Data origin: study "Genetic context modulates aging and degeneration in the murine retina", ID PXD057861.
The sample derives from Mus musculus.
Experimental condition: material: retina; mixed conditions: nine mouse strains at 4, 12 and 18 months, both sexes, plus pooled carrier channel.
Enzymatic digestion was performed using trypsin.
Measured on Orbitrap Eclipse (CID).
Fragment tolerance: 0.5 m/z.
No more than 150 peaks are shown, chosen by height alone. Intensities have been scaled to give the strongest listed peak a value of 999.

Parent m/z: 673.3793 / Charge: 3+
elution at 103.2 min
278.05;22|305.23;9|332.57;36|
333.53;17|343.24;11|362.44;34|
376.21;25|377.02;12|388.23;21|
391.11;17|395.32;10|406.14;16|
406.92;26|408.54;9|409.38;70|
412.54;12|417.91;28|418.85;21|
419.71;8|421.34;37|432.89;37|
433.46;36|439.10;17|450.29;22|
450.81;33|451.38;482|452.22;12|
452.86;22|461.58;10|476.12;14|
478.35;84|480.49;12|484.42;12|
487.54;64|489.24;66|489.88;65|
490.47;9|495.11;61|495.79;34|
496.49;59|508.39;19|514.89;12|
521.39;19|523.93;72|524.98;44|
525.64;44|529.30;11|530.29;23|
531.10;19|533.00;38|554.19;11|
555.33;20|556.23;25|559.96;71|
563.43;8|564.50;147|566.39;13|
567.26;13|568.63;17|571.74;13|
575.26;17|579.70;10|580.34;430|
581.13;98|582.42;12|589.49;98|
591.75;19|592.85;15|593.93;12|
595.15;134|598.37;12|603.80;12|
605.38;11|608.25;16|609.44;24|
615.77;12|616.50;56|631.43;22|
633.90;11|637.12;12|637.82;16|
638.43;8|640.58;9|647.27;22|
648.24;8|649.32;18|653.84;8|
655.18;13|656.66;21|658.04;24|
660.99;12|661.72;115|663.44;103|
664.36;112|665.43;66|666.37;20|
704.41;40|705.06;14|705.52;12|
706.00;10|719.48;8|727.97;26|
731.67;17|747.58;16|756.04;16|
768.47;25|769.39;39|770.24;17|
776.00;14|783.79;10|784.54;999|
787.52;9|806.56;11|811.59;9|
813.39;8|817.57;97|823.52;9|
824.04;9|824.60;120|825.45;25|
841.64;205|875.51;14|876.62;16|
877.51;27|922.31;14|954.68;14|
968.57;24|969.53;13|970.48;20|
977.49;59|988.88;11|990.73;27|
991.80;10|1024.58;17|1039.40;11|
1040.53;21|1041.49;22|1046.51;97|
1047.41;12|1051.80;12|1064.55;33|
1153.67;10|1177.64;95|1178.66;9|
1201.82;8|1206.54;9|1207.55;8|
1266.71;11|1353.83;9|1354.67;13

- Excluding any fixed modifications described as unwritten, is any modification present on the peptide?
  Yes, this peptide has a TMTpro tag on the N-terminus, carbamidomethylation on C6 and a TMTpro tag on K12.

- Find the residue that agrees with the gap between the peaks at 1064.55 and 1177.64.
  The residue mass of leucine or isoleucine (L/I) is 113.08, which matches the gap of 113.09.

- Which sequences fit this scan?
  1) (tmtpro)-GLDNIC(cam)SIYNLK(tmtpro), 99%

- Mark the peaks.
  b1 362.44, y4^2 421.34, y1-18 433.46, y1 451.38, y1 iso1 452.22, b7^2 533.00, y2 564.50, b8-18^2 580.34, b8^2 589.49, y8^2 658.04, b4 704.41, b10^2 727.97, b11^2 784.54, b5 817.57, y4-17 824.60, y4-17 iso1 825.45, y4 841.64, b6 977.49, b7-18 1046.51, b7-18 iso1 1047.41, b7 1064.55, b8 1177.64, b8 iso1 1178.66

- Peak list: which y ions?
  y1, y2, y4 and y8.

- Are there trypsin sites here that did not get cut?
  The peptide contains none.

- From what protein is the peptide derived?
  Guanine nucleotide-binding protein subunit beta-4 (Gnb4, P29387), residues 116 to 127 (other genes whose proteins hold it: 1).

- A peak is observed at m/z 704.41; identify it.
  Peak at m/z 704.41, assigned b4: the first 4 residues (GLDN), charge 1+.